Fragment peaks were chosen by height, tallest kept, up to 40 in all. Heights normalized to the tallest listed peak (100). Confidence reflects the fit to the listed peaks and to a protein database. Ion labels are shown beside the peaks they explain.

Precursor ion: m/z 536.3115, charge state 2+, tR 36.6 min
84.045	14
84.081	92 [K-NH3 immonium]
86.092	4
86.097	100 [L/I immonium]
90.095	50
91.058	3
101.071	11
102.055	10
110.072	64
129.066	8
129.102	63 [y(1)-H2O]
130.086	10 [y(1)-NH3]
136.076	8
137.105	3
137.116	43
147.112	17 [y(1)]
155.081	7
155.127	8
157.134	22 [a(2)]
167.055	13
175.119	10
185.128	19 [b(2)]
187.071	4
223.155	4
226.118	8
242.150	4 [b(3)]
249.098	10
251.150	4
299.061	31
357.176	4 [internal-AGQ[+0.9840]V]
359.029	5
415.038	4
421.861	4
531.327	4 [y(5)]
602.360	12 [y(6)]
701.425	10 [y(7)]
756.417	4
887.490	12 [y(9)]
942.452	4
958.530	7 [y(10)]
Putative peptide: IAGQ[+0.9840]VAAANKK (firm, 99%)
Chemical formula: C46H82N14O15
Calculated mass: 1070.6084 Da
Explained intensity: 53%
Species: Homo sapiens
Order taken from the database: A7-K10

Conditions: Source species: Homo sapiens. Sample conditions: material: eutopic endometrial stromal cells; clinical group: control (no endometriosis); method: SILAC spike-in standard, Q Exactive LC-MS/MS. Enzyme used for proteolysis: trypsin. Fragmented by HCD.